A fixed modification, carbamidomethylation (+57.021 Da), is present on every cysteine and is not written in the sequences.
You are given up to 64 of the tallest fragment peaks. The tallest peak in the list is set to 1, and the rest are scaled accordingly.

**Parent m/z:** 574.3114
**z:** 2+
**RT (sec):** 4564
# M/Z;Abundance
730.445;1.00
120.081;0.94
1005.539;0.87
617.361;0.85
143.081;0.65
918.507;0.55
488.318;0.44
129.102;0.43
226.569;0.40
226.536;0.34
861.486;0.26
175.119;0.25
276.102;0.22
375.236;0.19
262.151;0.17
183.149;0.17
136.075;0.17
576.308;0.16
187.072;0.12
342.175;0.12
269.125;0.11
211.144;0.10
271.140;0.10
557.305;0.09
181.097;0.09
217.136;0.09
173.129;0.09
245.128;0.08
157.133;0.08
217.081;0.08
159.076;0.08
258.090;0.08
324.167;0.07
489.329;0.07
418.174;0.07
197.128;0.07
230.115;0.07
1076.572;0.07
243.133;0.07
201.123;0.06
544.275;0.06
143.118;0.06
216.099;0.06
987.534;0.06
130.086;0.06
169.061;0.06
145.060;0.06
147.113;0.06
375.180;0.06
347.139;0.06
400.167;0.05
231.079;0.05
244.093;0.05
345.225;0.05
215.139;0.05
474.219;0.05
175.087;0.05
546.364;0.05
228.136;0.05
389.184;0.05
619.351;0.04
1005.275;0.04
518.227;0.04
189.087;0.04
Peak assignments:
730.445: y6
1005.539: y9
617.361: y5
143.081: b2
918.507: y8
488.318: y4
861.486: y7
175.119: y1
276.102: int SGM
375.236: y3
262.151: y2
269.125: b4-H2O
173.129: int LS-CO
159.076: int AS
258.090: int SGM-H2O
418.174: b5
230.115: b3
1076.572: y10
243.133: int LE
201.123: int LS
216.099: int ASG
987.534: y9-H2O
145.060: int SG
347.139: int ASGM
400.167: b5-H2O
215.139: int LE-CO
389.184: int SGML
Peptide: AASGMLELLSR
ID confidence: very strong, 99%
PTMs: none
Formula: C48H86N14O16S
Calculated mass: 1146.6067 Da
Intensity explained: 58%
Bonds covered: 10 of 10
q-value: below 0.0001
Protein match: Dipeptidase, putative (Ferpe_1227, H9UCS2)
Residues: 278-288
Species: Fervidobacterium pennivorans
Neutral mass: 1146.608 Da
Termini: one end was not made by the enzyme
Residues the ladder does not order: none

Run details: Organism of origin: Fervidobacterium pennivorans DSM 9078. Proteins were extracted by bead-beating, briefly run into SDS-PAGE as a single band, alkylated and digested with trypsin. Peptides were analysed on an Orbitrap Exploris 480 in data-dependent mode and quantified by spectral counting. Sample conditions: strain: DSM 9078; genome: CP003260. Protease for the digest: trypsin. The instrument used was Orbitrap Exploris 480.